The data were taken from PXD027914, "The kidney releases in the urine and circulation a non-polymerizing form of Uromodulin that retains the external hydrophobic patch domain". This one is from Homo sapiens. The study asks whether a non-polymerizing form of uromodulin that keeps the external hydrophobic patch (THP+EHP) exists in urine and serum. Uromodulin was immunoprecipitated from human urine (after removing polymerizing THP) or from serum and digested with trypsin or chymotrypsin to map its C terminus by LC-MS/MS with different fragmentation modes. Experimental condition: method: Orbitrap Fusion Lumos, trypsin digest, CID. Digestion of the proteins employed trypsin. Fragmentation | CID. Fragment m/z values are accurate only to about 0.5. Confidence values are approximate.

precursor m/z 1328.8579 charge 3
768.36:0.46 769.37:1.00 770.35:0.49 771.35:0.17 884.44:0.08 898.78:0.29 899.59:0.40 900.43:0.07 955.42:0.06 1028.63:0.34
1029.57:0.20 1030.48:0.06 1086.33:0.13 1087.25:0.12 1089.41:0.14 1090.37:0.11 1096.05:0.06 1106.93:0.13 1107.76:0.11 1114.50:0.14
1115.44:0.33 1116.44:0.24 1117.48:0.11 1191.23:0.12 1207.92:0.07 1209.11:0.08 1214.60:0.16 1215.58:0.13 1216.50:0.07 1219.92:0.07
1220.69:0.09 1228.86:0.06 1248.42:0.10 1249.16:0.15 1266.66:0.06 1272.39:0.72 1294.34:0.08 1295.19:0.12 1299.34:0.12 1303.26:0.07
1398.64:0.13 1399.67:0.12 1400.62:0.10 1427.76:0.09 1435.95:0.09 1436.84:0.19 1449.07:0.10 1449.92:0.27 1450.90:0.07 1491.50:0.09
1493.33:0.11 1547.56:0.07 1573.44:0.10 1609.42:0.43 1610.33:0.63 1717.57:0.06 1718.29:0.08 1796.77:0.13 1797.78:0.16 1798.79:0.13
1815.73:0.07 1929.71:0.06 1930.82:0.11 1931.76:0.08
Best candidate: GDGWHC[Carbamidomethyl]EC[Carbamidomethyl]SPGSC[Carbamidomethyl]GPGLDC[Carbamidomethyl]VPEGDALVC[Carbamidomethyl]ADPC[Carbamidomethyl]Q[Deamidated]AHR - possible, 40%; else anything else - possible, 60%
Measured neutral mass: 3983.552 Da
Annotated peaks: 769.37 y6 | 770.35 y6 13C | 884.44 y7 | 955.42 y8 | 1028.63 y18++ | 1089.41 b9 | 1090.37 b9 13C | 1115.44 y9 | 1116.44 y9 13C | 1207.92 b22++ | 1214.60 y10 | 1215.58 y10 13C | 1248.42 y23++ | 1294.34 b24++ | 1398.64 y12 | 1399.67 y12 13C | 1435.95 b27++ | 1449.07 y27++ | 1547.56 b14 | 1796.77 y16 | 1797.78 y16 13C | 1929.71 b18